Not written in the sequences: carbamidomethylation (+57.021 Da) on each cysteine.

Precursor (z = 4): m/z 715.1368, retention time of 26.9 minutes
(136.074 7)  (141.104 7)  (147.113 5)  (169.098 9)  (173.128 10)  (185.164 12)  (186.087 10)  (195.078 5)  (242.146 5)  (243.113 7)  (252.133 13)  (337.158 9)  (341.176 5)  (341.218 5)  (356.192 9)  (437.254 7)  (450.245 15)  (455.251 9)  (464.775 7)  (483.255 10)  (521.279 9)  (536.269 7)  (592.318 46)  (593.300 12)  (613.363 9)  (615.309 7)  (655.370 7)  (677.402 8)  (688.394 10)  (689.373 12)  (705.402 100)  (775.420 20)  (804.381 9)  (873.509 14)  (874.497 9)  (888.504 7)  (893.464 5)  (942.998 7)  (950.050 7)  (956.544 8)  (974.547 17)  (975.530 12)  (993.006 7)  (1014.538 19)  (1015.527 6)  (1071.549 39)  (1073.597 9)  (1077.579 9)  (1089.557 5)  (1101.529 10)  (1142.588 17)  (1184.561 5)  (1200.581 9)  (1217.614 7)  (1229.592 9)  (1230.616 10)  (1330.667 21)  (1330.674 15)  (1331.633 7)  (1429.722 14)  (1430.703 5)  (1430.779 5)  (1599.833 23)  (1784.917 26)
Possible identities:
#1 AQHLAAIPATVNAGIVTSAGPIYHDIEK	secure
Chemical formula: C128H205N35O39
Theoretical neutral mass: 2856.5134 Da
Precursor error: +1.6 ppm
Bonds covered: 17 of 27
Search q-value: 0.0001
Stretches of unproven order: A1-H3, P8-A9, N12-A13, G14-I15, P21-I22, Y23-E27
Labelled peaks: 147.113 = y1 +K, 804.381 = y6, 1014.538 = y8 +PI, 1071.549 = y9 +G, 536.269 = y9++, 1142.588 = y10 +A, 1229.592 = y11 +S, 615.309 = y11++, 1330.667 = y12 +T, 1429.722 = y13 +V, 1599.833 = y15 +GI, 1784.917 = y17 +NA, 993.006 = y19++ +TV, 337.158 = b3 +AQH, 450.245 = b4 +L, 521.279 = b5 +A, 592.318 = b6 +A, 705.402 = b7 +I, 873.509 = b9 +PA, 437.254 = b9++, 974.547 = b10 +T, 1073.597 = b11 +V, 956.544 = b10-H2O, 141.104 = internal PA-CO, 169.098 = internal PA, 186.087 = internal NA, 341.218 = internal AGIV, 356.192 = internal NAGI, 483.255 = internal PATVN, 136.074 = imm(Y)

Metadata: Sample conditions: organism: Schwanniomyces etchellsii; strain: CECT 11406; material: yeast cells. Proteins were cut into peptides with trypsin. The experiment used TripleTOF 6600+ as its mass spectrometer.